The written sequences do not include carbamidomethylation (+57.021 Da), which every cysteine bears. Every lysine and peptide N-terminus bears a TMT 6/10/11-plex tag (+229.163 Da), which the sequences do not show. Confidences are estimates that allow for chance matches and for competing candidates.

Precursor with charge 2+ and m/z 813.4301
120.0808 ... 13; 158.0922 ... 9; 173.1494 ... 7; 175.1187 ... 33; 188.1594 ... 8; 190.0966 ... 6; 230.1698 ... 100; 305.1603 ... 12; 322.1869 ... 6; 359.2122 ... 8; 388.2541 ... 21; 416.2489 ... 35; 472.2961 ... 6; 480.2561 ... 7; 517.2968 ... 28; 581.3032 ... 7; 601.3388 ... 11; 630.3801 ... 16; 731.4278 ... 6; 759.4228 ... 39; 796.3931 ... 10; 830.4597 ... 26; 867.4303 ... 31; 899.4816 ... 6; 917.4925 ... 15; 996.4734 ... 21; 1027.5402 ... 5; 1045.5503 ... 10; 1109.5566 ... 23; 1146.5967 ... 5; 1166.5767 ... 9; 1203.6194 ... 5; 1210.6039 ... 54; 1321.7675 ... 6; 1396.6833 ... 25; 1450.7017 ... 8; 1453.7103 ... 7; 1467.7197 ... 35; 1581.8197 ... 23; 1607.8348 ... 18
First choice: WTLEASQTGTFR
Estimated confidence: 99%
Modified residues: only the fixed ones
Molecular formula: C70[13C]4H113N18[15N]O22
Theoretical neutral mass: 1624.8412 Da
Precursor mass error: +2.7 ppm
Matched intensity: 75%
Backbone bonds with an ion: 11 of 11
Organism: Staphylococcus aureus
Specificity: one end was not made by the enzyme
Order not shown by the fragments: none
Explained peaks:
120.0808 ... 13 = immonium F; 158.0922 ... 9 = y1-NH3; 173.1494 ... 7 = ?; 175.1187 ... 33 = y1; 188.1594 ... 8 = ?; 190.0966 ... 6 = ?; 230.1698 ... 100 = intact tag; 305.1603 ... 12 = y2-NH3; 322.1869 ... 6 = y2; 359.2122 ... 8 = ?; 388.2541 ... 21 = a1; 416.2489 ... 35 = b1; 472.2961 ... 6 = ?; 480.2561 ... 7 = y4; 517.2968 ... 28 = b2; 581.3032 ... 7 = y5; 601.3388 ... 11 = ?; 630.3801 ... 16 = b3; 731.4278 ... 6 = a4; 759.4228 ... 39 = b4; 796.3931 ... 10 = y7; 830.4597 ... 26 = b5; 867.4303 ... 31 = y8; 899.4816 ... 6 = b6-H2O; 917.4925 ... 15 = b6; 996.4734 ... 21 = y9; 1027.5402 ... 5 = b7-H2O; 1045.5503 ... 10 = b7; 1109.5566 ... 23 = y10; 1146.5967 ... 5 = b8; 1166.5767 ... 9 = ?; 1203.6194 ... 5 = b9; 1210.6039 ... 54 = y11; 1321.7675 ... 6 = ?; 1396.6833 ... 25 = ?; 1450.7017 ... 8 = ?; 1453.7103 ... 7 = ?; 1467.7197 ... 35 = ?; 1581.8197 ... 23 = ?; 1607.8348 ... 18 = ?

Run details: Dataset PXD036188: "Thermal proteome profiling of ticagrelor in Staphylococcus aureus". The sample is from Staphylococcus aureus. Recorded for this sample: tmt mix: ticagrelor doses and temperatures (2D thermal proteome profiling). Proteolytic enzyme: trypsin. MS used: Q Exactive.